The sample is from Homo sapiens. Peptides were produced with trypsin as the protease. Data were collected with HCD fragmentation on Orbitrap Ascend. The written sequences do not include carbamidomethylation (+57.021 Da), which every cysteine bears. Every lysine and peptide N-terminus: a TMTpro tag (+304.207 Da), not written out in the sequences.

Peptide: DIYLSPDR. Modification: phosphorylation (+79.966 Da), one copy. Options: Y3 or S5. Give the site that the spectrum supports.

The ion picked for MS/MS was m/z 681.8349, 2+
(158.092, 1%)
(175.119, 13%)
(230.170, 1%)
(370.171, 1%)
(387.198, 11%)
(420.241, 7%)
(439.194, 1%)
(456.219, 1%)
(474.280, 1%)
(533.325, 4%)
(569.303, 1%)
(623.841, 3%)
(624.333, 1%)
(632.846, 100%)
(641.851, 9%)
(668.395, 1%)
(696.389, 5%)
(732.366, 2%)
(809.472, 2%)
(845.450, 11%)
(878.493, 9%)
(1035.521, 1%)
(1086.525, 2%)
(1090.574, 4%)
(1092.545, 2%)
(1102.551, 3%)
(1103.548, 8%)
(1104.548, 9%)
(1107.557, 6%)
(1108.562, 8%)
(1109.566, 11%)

The site turns out to be S5: DIYLS[Phospho]PDR. Checked against b3 at 696.389 and b4 at 809.472: S5 fits, no fit for Y3.

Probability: 0.99
Identified fragments: 158.092 y1-NH3 | 175.119 y1 | 370.171 y3-NH3 | 387.198 y3 | 420.241 b1 | 456.219 y4-H3PO4 | 533.325 b2 | 569.303 y5-H3PO4 | 632.846 parent-H3PO4++ | 668.395 a3 | 696.389 b3 | 732.366 y6-H3PO4 | 809.472 b4 | 845.450 y7-H3PO4 | 878.493 b5-H3PO4 | 1090.574 b7-H3PO4